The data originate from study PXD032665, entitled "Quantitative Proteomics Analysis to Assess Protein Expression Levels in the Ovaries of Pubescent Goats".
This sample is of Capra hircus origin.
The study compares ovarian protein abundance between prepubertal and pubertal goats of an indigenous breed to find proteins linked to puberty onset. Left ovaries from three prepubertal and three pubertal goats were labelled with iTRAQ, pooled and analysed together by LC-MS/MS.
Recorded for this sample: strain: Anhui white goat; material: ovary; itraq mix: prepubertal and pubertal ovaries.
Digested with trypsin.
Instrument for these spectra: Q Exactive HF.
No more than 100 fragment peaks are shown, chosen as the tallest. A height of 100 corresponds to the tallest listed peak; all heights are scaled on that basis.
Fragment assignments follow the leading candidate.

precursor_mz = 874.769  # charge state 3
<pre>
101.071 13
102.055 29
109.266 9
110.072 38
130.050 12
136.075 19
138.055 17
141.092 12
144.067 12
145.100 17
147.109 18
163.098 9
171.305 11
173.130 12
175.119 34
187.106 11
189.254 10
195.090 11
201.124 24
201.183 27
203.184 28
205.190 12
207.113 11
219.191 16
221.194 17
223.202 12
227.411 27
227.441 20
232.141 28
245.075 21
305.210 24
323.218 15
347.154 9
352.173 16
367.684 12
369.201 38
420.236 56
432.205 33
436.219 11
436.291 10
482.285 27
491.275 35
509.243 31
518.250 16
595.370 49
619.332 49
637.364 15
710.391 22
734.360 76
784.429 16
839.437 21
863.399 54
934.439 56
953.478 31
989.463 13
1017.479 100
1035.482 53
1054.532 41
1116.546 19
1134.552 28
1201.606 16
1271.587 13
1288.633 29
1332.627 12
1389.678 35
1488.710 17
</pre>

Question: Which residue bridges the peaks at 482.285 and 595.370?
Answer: The residue matching the gap of 113.085 is leucine or isoleucine (L/I), residue mass 113.084.

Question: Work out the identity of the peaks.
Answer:
175.119 → y1 +R
232.141 → y2 +G
369.201 → y3 +H
482.285 → y4 +L
595.370 → y5 +L
710.391 → y6 +D
839.437 → y7 +E
953.478 → y8 +N
1054.532 → y9 +T
1201.606 → y10 +F
1288.633 → y11 +S
1389.678 → y12 +T
420.236 → b1 +[iTRAQ8plex]-D
491.275 → b2 +A
619.332 → b3 +Q
734.360 → b4 +D
863.399 → b5 +E
934.439 → b6 +A
1035.482 → b7 +T
1134.552 → b8 +V
352.173 → y3-NH3
1271.587 → y11-NH3
1017.479 → b7-H2O
1116.546 → b8-H2O
173.130 → internal-TV-CO
201.124 → internal-TV
245.075 → internal-DE
101.071 → Q immonium
102.055 → E immonium
110.072 → H immonium
305.210 → tag ion

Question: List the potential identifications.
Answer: [iTRAQ8plex]-DAQDEATVVTSFTNEDLLHGR
P(correct): 99%

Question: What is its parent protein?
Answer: Chondroitin sulfate proteoglycan 4 (CSPG4, A0A452FNM8), residues 966 to 986 (other genes whose proteins hold it: 2).

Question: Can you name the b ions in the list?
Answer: b1, b2, b3, b4, b5, b6, b7 and b8.